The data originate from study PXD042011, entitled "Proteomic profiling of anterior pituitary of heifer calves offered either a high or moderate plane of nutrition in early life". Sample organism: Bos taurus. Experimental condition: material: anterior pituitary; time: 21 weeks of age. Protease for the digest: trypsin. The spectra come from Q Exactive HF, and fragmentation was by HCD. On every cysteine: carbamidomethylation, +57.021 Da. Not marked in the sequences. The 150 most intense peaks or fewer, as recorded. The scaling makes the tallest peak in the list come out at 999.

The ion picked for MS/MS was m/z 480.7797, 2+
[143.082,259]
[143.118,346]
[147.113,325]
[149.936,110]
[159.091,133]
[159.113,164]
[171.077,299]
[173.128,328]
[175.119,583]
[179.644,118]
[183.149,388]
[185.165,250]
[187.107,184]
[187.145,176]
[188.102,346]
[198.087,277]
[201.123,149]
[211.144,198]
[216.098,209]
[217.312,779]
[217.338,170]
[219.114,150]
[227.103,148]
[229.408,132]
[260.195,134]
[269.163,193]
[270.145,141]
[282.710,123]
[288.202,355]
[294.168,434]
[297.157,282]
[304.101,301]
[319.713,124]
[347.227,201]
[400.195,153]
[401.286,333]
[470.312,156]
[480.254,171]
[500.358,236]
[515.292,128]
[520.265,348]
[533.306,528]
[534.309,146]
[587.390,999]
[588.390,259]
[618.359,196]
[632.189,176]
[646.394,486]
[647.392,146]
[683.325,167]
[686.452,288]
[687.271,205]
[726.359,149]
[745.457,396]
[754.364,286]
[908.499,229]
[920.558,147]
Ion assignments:
147.113  y1 +K
260.195  y2 +I
347.227  y3 +S
533.306  y4 +W
646.394  y5 +I
745.457  y6 +V
216.098  b2 +NT
515.292  y4-H2O
198.087  b2-H2O
297.157  b3-H2O
188.102  a2
159.091  W immonium
534.309  y4 iso1
647.392  y5 iso1
Leading candidate: NTVIWSIK
ID confidence: 99%
Calculated mass: 959.5440 Da
Share of listed intensity explained: 25%
Measured neutral mass: 959.545 Da
Order not fixed by the main ion series: N1-T2
Probable second peptide in the scan: RHPEYAVSVLLR (3+), giving y1 175.119, y2 288.202, b2 294.168, y3 401.286, b5 683.325, y6 686.452, b6 754.364, y8 920.558